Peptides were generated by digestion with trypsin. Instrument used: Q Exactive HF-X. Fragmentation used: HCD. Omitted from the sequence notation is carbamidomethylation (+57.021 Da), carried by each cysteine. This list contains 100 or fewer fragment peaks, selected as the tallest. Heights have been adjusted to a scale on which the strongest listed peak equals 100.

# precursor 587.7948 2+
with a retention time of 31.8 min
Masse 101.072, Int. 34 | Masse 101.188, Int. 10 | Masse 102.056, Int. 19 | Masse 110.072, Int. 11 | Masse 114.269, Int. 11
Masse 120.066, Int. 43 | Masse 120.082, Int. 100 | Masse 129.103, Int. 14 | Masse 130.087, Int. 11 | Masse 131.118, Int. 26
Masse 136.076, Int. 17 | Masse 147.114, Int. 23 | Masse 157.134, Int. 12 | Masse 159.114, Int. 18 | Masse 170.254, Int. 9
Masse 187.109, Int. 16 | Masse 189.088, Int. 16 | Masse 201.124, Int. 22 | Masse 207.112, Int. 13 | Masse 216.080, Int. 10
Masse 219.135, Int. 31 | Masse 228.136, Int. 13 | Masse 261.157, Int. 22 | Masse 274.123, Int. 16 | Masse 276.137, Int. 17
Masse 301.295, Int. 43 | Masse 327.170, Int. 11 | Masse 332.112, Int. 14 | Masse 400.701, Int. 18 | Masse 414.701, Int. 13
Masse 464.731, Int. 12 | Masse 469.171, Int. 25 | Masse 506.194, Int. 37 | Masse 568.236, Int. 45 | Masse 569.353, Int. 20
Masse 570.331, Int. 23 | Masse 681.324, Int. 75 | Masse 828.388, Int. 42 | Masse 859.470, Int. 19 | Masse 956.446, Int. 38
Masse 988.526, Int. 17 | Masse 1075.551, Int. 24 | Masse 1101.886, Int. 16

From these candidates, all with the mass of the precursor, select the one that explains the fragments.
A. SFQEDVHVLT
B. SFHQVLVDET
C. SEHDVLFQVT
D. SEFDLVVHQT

It is C, SEHDVLFQVT. b and y ions matched: 1 for A, 1 for B, 8 for C and 1 for D.

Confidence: 99%
Peak assignments: 120.066 [y(1) +T]; 219.135 [y(2) +V]; 469.171 [b(4)]; 568.236 [b(5) +V]; 681.324 [b(6) +L]; 828.388 [b(7) +F]; 414.701 [b(7)^2]; 956.446 [b(8) +Q]; 102.056 [y(1)-H2O]; 201.124 [y(2)-H2O]; 189.088 [a(2)]; 228.136 [int(QV)]; 276.137 [int(FQ)]; 101.072 [immonium Q]; 110.072 [immonium H]; 120.082 [immonium F]